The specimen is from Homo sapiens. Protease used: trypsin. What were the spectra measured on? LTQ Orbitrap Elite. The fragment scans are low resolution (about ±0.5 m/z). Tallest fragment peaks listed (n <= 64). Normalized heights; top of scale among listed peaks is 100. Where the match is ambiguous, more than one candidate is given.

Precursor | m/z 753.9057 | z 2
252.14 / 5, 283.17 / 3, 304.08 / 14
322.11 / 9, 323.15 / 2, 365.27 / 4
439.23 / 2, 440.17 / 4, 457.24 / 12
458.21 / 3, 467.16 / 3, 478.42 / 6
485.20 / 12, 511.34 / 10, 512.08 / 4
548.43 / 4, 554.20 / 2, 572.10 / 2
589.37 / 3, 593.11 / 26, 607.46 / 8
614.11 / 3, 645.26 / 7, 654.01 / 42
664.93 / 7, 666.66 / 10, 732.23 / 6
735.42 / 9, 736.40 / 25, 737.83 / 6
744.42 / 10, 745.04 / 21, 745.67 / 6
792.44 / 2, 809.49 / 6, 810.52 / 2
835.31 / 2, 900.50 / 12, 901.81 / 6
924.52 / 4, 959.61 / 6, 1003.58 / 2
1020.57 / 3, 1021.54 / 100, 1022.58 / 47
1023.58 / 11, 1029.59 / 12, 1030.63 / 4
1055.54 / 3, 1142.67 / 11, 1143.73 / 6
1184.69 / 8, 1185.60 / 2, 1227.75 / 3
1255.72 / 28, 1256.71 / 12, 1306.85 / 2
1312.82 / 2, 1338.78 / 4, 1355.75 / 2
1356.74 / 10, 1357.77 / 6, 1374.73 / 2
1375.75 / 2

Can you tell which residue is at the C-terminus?
Lysine (K).

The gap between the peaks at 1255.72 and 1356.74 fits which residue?
Between the peaks lies a gap of 101.02, matching threonine (T), for which the residue mass is 101.05.

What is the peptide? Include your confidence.
AEGTTYR[+6.0201]DELLTK[+4.0251]
Estimated probability: 0.99

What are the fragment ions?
[(252.14, "y2+"), (365.27, "y3+"), (478.42, "y4+"), (607.46, "y5+"), (1306.85, "y11+"), (654.01, "y11++"), (900.50, "b8+"), (1029.59, "b9+"), (1142.67, "b10+"), (1255.72, "b11+"), (1356.74, "b12+"), (589.37, "y5-H2O+"), (1338.78, "b12-H2O+"), (1227.75, "a11+"), (745.04, "precursor-H2O++"), (1143.73, "b10+ isotope"), (1256.71, "b11+ isotope"), (1357.77, "b12+ isotope")]

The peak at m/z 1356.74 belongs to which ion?
Identity of m/z 1356.74: b12+ - the first 12 residues (AEGTTYRDELLT), charge 1+.

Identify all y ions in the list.
y2, y3, y4, y5 and y11.